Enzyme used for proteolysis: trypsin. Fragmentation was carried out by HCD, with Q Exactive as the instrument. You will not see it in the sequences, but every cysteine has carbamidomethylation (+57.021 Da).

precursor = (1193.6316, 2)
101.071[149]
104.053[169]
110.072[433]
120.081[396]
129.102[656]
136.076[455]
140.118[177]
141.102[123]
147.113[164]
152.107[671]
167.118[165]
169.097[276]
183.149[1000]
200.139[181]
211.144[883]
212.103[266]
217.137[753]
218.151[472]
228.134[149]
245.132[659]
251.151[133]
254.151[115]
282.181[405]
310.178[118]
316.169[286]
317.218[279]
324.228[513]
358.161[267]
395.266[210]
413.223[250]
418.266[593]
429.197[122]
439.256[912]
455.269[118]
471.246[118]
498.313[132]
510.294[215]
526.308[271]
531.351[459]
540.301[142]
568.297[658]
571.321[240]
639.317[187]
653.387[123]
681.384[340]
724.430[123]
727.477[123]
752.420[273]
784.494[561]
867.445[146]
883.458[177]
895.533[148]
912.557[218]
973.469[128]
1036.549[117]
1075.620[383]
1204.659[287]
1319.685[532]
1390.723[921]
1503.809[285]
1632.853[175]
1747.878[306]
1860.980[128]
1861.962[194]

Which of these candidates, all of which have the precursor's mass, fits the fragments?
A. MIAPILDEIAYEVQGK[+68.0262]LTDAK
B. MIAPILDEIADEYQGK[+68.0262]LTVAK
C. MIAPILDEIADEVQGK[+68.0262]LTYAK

Candidate B. Matching the b and y ions to the spectrum gives 14 for A, 21 for B and 16 for C.

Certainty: 99%
Peak labels:
- y1, 147.113
- y2, 218.151
- y3, 317.218
- y4, 418.266
- y5, 531.351
- y6, 727.477
- y7, 784.494
- y8, 912.557
- y9, 1075.620
- y10, 1204.659
- y11, 1319.685
- y12, 1390.723
- y13, 1503.809
- y14, 1632.853
- y15, 1747.878
- y16, 1860.980
- b2, 245.132
- b3, 316.169
- b4, 413.223
- b5, 526.308
- b8, 883.458
- y1-H2O, 129.102
- y2-H2O, 200.139
- y8-NH3, 895.533
- a2, 217.137
- a5, 498.313
- int(AP-CO), 141.102
- int(AP), 169.097
- int(PI-CO), 183.149
- int(PI), 211.144
- int(GK[+68.0262]), 254.151
- int(IAP), 282.181
- int(PIL), 324.228
- int(LDE), 358.161
- int(IAPI), 395.266
- int(DEIA), 429.197
- int(PILD), 439.256
- int(ILDE), 471.246
- int(PILDE), 568.297
- int(PILDEI), 681.384
- immonium Q, 101.071
- immonium M, 104.053
- immonium Y, 136.076